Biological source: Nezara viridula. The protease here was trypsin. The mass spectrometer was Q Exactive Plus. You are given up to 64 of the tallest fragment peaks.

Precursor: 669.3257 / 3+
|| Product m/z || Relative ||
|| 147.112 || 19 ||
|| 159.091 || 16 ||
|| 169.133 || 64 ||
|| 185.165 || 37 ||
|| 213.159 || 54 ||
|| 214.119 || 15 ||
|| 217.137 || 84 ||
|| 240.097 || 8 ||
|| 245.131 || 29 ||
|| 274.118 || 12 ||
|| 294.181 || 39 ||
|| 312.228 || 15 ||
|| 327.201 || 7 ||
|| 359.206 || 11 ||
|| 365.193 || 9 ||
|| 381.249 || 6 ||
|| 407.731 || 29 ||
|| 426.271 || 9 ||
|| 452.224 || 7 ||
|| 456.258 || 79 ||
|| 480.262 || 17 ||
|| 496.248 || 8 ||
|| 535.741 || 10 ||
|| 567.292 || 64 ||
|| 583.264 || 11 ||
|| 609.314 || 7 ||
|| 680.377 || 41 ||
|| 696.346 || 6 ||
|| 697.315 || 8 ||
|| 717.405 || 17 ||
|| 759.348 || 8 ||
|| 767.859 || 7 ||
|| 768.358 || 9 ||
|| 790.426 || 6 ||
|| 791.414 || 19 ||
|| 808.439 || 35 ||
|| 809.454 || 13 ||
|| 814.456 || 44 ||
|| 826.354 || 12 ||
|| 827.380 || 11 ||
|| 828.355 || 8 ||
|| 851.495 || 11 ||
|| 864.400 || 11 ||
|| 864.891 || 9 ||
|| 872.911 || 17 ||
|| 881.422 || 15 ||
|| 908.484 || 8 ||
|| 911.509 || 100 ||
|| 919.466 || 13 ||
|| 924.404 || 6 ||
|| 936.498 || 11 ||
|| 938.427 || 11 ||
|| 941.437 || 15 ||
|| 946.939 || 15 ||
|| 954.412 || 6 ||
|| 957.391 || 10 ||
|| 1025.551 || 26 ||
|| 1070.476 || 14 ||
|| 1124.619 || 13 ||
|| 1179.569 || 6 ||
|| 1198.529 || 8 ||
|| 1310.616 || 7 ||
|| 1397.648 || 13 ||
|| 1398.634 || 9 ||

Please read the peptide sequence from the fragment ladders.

At charge 3+, a precursor m/z of 669.3257 gives a neutral mass of 2004.955 Da.

The y series is read from the C-terminus and starts from water plus a proton (19.018):
y1 147.112: +128.094 = K
y2 294.181: +147.069 = F
y3 480.262: +186.081 = W
y4 567.292: +87.030 = S
y5 680.377: +113.085 = L/I
y6 808.439: +128.062 = Q
y7 936.498: +128.059 = Q
y9 1179.569: +243.071 = a gap that may be D + Q, or E + N (this step gives no order)
y10 1310.616: +131.047 = M
y11 1397.648: +87.032 = S
Spacing between the final y ion and MH+: 608.31 = a gap that this step does not resolve

b-ion ladder, read starting at the N-terminus, from a single proton (1.007):
b2 245.131: +244.124 = a gap that may be F + P, or L/I + M (this step gives no order)
b? 609.314: +364.183 = a gap that this step does not resolve
b? 696.346: +87.032 = S
b? 827.380: +131.034 = M
b? 941.437: +114.057 = N
b? 1070.476: +129.039 = E
b? 1198.529: +128.053 = Q

So far the sequence reads [244.124][364.183]SMNEQQLSWFK, with masses in place of the unread parts. Any L could be I.

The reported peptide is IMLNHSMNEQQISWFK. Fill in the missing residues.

IM accounts for the 244.124 gap (calc. 244.125).
LNH accounts for the 364.183 gap (calc. 364.186).
The whole peptide comes to 2004.955 Da, against 2004.955 measured.

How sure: secure, 99%
Annotated peaks: 147.112 y1, 294.181 y2, 480.262 y3, 567.292 y4, 680.377 y5, 808.439 y6, 936.498 y7, 1179.569 y9, 1310.616 y10, 1397.648 y11, 767.859 y12++, 881.422 y14++, 946.939 y15++, 245.131 b2, 609.314 b5, 696.346 b6, 827.380 b7, 941.437 b8, 1070.476 b9, 535.741 b9++, 1198.529 b10, 790.426 y6-H2O, 791.414 y6-NH3, 919.466 y7-NH3, 759.348 y12-NH3++, 872.911 y14-NH3++, 938.427 y15-NH3++, 924.404 b8-NH3, 217.137 a2, 274.118 int. SW, 365.193 int. LNH, 452.224 int. LNHS, 159.091 immonium W, 768.358 y12++ 13C
Probably co-isolated: IVVNPPPFANLR/2 at m/z 668.89, with 213.159 b2, 312.228 b3, 426.271 b4, 717.405 y6, 814.456 y7, 911.509 y8, 1025.551 y9, 1124.619 y10